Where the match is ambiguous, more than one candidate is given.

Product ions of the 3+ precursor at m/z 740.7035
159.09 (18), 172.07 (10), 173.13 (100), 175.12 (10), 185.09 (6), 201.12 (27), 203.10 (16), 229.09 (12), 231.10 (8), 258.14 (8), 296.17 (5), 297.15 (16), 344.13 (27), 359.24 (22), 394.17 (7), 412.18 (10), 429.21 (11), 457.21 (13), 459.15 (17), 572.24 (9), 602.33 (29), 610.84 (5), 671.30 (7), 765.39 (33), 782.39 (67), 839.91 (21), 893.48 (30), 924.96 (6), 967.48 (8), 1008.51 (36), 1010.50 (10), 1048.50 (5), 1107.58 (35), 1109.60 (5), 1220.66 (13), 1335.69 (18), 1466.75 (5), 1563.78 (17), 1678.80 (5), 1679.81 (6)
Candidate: unassigned
Observed mass: 2219.089 Da

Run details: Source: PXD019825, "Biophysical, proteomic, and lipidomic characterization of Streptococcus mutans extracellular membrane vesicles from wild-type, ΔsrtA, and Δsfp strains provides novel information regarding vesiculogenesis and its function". Species sampled: Streptococcus mutans serotype C. Sample conditions: material: cytoplasmic membrane; medium: Terleckyj defined medium; genotype: srtA deletion. The proteins were cleaved with trypsin. Instrument = Q Exactive HF.